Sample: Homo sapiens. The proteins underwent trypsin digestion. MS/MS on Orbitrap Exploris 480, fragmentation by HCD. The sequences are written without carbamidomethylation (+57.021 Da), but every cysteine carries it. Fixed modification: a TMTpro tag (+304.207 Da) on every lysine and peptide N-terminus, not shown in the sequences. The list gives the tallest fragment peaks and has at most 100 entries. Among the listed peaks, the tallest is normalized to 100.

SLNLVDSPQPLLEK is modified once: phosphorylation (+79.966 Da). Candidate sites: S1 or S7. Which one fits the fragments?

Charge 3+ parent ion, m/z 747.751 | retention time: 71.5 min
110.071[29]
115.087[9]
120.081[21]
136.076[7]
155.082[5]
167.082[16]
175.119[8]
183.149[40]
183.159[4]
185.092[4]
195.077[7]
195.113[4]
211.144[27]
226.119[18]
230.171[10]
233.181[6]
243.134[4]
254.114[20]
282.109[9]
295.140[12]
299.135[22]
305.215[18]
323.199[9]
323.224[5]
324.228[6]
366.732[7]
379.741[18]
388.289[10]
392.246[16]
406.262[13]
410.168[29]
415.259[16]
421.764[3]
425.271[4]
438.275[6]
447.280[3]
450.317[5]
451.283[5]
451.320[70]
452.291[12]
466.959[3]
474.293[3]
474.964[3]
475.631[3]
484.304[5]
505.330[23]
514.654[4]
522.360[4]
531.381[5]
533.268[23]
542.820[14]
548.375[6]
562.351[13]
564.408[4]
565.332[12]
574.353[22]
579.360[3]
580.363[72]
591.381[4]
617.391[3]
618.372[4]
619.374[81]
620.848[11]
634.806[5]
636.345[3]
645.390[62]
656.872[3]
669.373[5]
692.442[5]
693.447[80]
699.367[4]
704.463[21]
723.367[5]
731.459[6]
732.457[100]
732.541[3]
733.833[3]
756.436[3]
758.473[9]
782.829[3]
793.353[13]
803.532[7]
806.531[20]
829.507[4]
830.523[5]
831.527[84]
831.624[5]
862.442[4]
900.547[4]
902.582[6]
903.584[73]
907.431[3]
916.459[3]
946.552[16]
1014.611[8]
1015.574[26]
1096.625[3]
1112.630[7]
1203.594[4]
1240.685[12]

The signal assigned to b3 at 619.374, b4 at 732.457 and b5 at 831.527 is compatible with S7 and not with S1. Assigned site S7: SLNLVDS(ph)PQPLLEK.

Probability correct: 99%
Marked peaks: 732.46 (b4), 831.53 (b5), 619.37 (b3), 693.45 (y3), 903.58 (y5), 580.36 (y2), 451.32 (y1), 183.15 (internal PL-CO), 211.14 (internal PL), 1015.57 (b7-H3PO4), 505.33 (b2), 704.46 (a4), 806.53 (y4), 226.12 (internal PQ), 305.22 (tag ion), 946.55 (b6), 392.25 (b1), 562.35 (y2-H2O), 452.29 (y5++), 1240.69 (b9-H3PO4), 1014.61 (y6-NH3), 803.53 (a5), 1112.63 (b8-H3PO4), 324.23 (internal PLL), 591.38 (a3), 243.13 (internal LE), 656.87 (y9-H3PO4++)